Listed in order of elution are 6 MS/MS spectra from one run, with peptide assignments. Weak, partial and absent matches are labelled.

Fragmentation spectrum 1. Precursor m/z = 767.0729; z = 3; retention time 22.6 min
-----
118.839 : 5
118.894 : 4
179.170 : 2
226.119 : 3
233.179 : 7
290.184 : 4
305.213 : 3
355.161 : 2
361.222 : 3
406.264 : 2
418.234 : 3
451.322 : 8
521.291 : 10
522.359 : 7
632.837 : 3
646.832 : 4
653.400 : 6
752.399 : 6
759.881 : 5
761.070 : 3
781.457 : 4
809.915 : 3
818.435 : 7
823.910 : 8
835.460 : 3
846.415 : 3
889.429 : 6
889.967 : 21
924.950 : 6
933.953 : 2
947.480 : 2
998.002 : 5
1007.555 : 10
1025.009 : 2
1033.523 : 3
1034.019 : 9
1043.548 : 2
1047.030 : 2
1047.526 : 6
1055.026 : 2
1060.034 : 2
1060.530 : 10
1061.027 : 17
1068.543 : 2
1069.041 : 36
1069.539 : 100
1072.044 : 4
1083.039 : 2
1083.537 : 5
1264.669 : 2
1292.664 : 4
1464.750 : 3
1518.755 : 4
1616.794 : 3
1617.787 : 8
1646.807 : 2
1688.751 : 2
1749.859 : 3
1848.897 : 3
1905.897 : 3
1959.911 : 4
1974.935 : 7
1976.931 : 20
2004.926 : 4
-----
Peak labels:
ion	m/z
y1 +K[TMTpro]	451.32
y2 +A	522.36
y3 +M	653.40
y4 +Q	781.46
y6 +PE	1007.56
y10	1464.75
y13^2+ +GTR	889.97
y14^2+ +N[Deamidated]	947.48
b1 +[TMTpro]-T	406.26
b2 +N[Deamidated]	521.29
b5 +GTR	835.46
b5^2+	418.23
b9	1292.66
b9^2+	646.83
b11 +PE	1518.76
b11^2+	759.88
b12 +Q	1646.81
b12^2+	823.91
b13^2+ +M	889.43
b14 +A	1848.90
b14^2+	924.95
b5-NH3	818.44
b7-NH3	1043.55
a9	1264.67
p-H2O^3+	761.07
internal-PEQ	355.16
intact tag	305.21
Proposed peptides:
* [TMTpro]-TN[Deamidated]GTRPQMTPEQMAK[TMTpro], 99%
Calculated mass: 2298.1957 Da | Mass error: +0.5 ppm | Intensity explained: 31% | Cleavages seen: 8 of 14 | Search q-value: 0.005 | Source protein: Unconventional myosin-VI (Myo6, V9GX76) | Residues: 1046-1060 | Species: Mus musculus | Measured neutral mass: 2298.197 Da

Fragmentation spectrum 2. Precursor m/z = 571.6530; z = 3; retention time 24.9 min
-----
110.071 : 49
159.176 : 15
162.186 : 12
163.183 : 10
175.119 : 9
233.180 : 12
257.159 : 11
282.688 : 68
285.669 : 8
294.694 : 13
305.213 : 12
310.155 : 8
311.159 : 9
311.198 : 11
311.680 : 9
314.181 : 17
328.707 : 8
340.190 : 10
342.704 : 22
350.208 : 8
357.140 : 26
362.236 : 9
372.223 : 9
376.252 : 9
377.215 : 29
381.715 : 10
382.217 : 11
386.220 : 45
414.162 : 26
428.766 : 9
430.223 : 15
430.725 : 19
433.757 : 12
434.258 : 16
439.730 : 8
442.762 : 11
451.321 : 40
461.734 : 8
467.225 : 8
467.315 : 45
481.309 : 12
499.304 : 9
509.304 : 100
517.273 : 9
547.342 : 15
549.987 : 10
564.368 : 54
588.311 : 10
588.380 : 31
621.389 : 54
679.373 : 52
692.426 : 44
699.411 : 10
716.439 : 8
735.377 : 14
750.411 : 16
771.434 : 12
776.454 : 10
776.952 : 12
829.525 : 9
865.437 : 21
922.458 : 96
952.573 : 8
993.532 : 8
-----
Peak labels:
ion	m/z
y1 +K[TMTpro]	451.32
y2 +P[Oxidation]	564.37
y2^2+	282.69
y3 +G	621.39
y3^2+	311.20
y4 +A	692.43
b1 +[TMTpro]-G	362.24
b2 +F	509.30
b4 +P[Oxidation]G	679.37
b5 +A	750.41
b6 +D	865.44
b7 +G	922.46
y2-NH3	547.34
a2	481.31
internal-P[Oxidation]GAD	357.14
internal-P[Oxidation]GADG	414.16
intact tag	305.21
Proposed peptides:
* [TMTpro]-GFP[Oxidation]GADGVAGP[Oxidation]K[TMTpro], 75%
Measured neutral mass: 1711.937 Da

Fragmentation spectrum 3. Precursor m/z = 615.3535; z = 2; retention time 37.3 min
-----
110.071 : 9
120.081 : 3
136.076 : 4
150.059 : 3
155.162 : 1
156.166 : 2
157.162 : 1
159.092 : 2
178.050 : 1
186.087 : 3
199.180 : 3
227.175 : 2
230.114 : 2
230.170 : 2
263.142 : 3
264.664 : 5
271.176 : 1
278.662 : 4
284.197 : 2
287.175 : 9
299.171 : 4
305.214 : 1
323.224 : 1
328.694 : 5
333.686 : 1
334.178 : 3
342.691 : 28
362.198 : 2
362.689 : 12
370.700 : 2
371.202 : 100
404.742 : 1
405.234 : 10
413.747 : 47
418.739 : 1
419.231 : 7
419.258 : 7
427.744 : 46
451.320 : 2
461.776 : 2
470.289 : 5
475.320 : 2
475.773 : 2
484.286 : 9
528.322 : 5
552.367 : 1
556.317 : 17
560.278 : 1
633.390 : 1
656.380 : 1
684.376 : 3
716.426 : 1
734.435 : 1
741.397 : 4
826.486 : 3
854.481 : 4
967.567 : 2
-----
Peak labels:
ion	m/z
y1 +M	150.06
y2 +L	263.14
b1 +[TMTpro]-N	419.26
b2 +H	556.32
b3 +Q	684.38
b4 +G	741.40
b4^2+	371.20
b5 +L	854.48
b5^2+	427.74
b6 +L	967.57
b6^2+	484.29
b4-H2O^2+	362.20
b4-NH3^2+	362.69
b5-H2O^2+	418.74
b5-NH3^2+	419.23
b6-NH3^2+	475.77
a2	528.32
a3	656.38
a5	826.49
internal-QG	186.09
internal-LL-CO	199.18
internal-LL	227.18
internal-GLL	284.20
internal-QGL	299.17
Imm-H	110.07
intact tag	305.21
Proposed peptides:
* [TMTpro]-NHQGLLLM, 99%
Calculated mass: 1228.6923 Da | Mass error: +0.1 ppm | Intensity explained: 63% | Cleavages seen: 7 of 7 | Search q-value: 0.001 | Measured neutral mass: 1228.692 Da

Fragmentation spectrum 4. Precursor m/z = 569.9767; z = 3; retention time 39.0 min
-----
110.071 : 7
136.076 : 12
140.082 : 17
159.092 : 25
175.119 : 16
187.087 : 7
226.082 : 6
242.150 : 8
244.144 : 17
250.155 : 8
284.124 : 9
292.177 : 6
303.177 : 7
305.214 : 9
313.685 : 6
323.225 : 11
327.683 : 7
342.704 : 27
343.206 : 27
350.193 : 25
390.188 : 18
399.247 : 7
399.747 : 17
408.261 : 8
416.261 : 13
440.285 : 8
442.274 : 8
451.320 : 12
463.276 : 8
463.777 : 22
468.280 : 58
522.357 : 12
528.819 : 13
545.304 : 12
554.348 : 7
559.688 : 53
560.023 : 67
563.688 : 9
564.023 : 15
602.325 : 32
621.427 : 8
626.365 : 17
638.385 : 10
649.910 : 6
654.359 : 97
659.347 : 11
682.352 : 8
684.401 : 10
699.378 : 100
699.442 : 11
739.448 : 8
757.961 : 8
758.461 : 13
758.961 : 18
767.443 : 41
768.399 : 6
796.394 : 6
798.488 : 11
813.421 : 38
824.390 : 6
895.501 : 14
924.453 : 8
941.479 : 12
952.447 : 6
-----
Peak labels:
ion	m/z
y1 +R	175.12
y2 +Q	303.18
y3 +L	416.26
y4 +E	545.30
y5 +G	602.33
y6 +P	699.38
y6^2+	350.19
y7 +N	813.42
y8 +Q	941.48
b1 +[TMTpro]-Y	468.28
b2 +W	654.36
b3 +L	767.44
b4 +Q	895.50
y6-NH3	682.35
y7-NH3	796.39
y8-NH3	924.45
a1	440.29
a2	626.37
a3	739.45
internal-LQ	242.15
internal-PGE	284.12
Imm-Y	136.08
Imm-W	159.09
intact tag	305.21
Proposed peptides:
* [TMTpro]-YWLQNPGELQR, 99%
Calculated mass: 1706.9065 Da | Mass error: +1.0 ppm | Intensity explained: 51% | Cleavages seen: 10 of 10 | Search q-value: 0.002 | Source protein: N-acyl-aromatic-L-amino acid amidohydrolase (carboxylate-forming) (Acy3, Q91XE4) | Residues: 33-43 | Species: Mus musculus | Measured neutral mass: 1706.908 Da

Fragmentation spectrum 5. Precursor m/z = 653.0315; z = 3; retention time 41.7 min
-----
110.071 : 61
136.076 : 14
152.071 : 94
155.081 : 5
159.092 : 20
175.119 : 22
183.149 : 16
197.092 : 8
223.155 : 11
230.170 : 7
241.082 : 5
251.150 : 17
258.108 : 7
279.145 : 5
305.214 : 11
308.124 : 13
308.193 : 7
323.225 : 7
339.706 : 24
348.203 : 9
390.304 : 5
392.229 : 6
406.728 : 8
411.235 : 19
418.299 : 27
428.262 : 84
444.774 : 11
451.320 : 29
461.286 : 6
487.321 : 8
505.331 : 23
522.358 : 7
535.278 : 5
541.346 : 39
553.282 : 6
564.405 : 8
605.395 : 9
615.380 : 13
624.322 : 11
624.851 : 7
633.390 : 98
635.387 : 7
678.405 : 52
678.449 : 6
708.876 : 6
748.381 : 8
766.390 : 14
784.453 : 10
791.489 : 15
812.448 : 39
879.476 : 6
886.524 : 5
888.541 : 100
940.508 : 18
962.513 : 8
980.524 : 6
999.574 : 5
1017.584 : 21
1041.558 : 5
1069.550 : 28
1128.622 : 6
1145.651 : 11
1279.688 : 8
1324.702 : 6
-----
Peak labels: none
Proposed peptides: unassigned
Measured neutral mass: 1956.073 Da

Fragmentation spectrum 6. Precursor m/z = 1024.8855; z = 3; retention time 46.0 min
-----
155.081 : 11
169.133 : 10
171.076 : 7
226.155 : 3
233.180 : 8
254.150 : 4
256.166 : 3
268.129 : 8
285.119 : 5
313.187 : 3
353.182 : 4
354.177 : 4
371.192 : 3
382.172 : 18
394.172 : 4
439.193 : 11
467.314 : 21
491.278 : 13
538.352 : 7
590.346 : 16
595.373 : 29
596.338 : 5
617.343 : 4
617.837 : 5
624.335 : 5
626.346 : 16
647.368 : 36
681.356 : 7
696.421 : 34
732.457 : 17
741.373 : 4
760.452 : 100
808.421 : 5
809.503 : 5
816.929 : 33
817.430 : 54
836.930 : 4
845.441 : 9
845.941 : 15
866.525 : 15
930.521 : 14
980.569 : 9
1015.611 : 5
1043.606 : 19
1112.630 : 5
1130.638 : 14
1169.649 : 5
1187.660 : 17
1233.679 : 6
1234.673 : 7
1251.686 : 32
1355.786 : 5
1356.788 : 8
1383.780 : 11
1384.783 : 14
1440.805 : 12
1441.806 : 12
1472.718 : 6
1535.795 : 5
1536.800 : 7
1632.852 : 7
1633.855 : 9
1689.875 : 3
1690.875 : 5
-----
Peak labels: none
Proposed peptides: no peptide assigned
Measured neutral mass: 3071.635 Da

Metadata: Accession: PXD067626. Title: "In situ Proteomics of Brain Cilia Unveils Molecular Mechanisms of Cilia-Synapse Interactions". Species: Mus musculus. Proximity biotinylation with an Arl13b-TurboID knock-in mouse was used to map the proteome of primary cilia in brain and compare it with kidney cilia. Streptavidin-enriched biotinylated proteins from TurboID and control tissues were quantified by multiplexed TMTpro proteomics after high-pH fractionation. Recorded for this sample: extract: streptavidin-enriched biotinylated proteins; fraction: fraction 6. Proteolytic enzyme: trypsin. Fragmentation = HCD.